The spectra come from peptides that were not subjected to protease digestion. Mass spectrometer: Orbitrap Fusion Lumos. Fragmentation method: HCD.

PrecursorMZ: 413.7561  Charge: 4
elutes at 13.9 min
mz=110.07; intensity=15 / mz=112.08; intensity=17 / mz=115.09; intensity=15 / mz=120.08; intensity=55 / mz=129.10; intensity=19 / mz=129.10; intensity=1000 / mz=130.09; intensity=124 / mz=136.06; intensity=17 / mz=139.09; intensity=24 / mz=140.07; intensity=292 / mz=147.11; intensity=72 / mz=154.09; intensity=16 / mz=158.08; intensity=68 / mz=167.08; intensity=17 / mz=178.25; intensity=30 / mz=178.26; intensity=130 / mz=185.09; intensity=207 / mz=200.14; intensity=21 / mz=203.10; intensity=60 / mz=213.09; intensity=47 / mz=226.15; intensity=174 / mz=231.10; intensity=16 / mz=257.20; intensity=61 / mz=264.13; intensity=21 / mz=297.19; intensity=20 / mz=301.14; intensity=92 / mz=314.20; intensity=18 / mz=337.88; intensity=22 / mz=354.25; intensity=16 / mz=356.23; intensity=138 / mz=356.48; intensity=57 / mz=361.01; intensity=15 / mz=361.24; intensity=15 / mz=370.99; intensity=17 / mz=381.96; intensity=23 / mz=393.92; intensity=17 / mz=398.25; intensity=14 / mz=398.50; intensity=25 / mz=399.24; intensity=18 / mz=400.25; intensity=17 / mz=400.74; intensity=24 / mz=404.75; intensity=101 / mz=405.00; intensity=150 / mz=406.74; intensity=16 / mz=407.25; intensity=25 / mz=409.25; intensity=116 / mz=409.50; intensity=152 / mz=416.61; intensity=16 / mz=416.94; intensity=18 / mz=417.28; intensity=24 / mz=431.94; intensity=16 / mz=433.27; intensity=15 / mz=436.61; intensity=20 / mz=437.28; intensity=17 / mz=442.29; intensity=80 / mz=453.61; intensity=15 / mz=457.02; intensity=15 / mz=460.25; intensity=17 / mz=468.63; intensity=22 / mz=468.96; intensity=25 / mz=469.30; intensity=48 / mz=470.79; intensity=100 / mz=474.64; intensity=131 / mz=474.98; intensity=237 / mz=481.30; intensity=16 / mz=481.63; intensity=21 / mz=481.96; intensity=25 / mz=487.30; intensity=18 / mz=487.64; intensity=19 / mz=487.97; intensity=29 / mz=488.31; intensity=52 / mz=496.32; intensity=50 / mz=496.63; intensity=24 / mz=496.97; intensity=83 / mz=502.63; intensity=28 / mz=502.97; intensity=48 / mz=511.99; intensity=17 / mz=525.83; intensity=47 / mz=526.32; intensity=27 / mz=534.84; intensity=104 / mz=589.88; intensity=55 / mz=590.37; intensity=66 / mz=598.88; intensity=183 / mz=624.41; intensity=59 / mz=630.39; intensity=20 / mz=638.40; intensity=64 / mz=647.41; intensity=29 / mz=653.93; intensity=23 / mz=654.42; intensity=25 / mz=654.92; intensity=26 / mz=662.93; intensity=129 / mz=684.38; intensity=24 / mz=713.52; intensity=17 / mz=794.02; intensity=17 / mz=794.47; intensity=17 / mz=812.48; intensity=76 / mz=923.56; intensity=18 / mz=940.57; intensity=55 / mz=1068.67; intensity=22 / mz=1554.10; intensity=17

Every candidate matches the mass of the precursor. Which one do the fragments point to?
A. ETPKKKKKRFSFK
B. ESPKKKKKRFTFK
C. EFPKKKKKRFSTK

The answer is ETPKKKKKRFSFK, option A.

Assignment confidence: secure
Fragment annotation: y1 at 147.11; y5 at 684.38; y6 at 812.48; y6++ at 406.74; y7 at 940.57; y7++ at 470.79; y7+++ at 314.20; y8 at 1068.67; y8++ at 534.84; y9++ at 598.88; y10++ at 662.93; y10+++ at 442.29; y11+++ at 474.64; y11++++ at 356.23; b2 at 231.10; b11+++ at 453.61; b12+++ at 502.63; y1-H2O at 129.10; y1-NH3 at 130.09; y6-H2O at 794.47; y7-NH3 at 923.56; y8-H2O++ at 525.83; y8-NH3++ at 526.32; y9-H2O++ at 589.88; y9-NH3++ at 590.37; y10-H2O++ at 653.93; y10-NH3++ at 654.42; b2-H2O at 213.09; a2 at 203.10; precursor-H2O++++ at 409.25; precursor-NH3++++ at 409.50; internal-PKK at 354.25; imm. F at 120.08; y11++++ isotope at 356.48; b12+++ isotope at 502.97; y10-NH3++ isotope at 654.92